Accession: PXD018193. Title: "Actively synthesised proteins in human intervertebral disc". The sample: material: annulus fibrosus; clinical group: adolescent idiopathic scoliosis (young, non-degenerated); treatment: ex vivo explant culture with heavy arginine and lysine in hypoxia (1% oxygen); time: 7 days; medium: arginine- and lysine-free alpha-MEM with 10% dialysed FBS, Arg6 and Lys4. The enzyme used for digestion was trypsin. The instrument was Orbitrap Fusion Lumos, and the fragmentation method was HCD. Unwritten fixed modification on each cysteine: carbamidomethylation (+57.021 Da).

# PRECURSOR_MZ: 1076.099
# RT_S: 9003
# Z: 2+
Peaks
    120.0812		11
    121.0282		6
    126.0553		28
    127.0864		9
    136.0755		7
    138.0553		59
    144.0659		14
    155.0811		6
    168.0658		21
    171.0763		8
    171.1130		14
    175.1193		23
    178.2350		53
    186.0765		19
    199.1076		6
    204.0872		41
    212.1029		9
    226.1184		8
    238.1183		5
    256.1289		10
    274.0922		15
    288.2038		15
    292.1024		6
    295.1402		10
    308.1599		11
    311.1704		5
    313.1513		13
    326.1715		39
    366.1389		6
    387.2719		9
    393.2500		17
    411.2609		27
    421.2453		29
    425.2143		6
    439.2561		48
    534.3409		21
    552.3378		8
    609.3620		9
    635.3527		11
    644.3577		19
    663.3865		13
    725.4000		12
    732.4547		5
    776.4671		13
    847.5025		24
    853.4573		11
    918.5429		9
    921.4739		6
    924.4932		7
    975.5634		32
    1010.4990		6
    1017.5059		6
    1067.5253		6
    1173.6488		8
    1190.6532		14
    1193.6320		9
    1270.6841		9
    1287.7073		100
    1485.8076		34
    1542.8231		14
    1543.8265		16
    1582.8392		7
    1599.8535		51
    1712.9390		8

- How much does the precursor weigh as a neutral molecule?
  Neutral mass = 2 × (m/z − 1.00728) = 2150.183 Da.

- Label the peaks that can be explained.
  175.1193 y1; 288.2038 y2; 387.2719 y3; 534.3409 y4; 663.3865 y5; 776.4671 y6; 847.5025 y7; 918.5429 y8; 975.5634 y9; 1190.6532 y11; 1287.7073 y12; 644.3577 y12 2+; 1485.8076 y14; 1542.8231 y15; 1599.8535 y16; 1712.9390 y17; 326.1715 b3; 439.2561 b4; 552.3378 b5; 609.3620 b6; 1270.6841 y12-NH3; 635.3527 y12-H2O 2+; 1582.8392 y16-NH3; 308.1599 b3-H2O; 421.2453 b4-H2O; 411.2609 a4; 127.0864 int. GP-CO; 155.0811 int. GP; 171.1130 int. LG; 199.1076 int. PT; 212.1029 int. PN; 238.1183 int. GPT-H2O; 256.1289 int. GPT; 295.1402 int. TPN-H2O; 313.1513 int. TPN; 120.0812 imm. F; 1543.8265 y15 isotope

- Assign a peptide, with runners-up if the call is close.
  (pyro)-QLTLLGGPTPNTGAALEFVLR
Assignment confidence: confident, 99%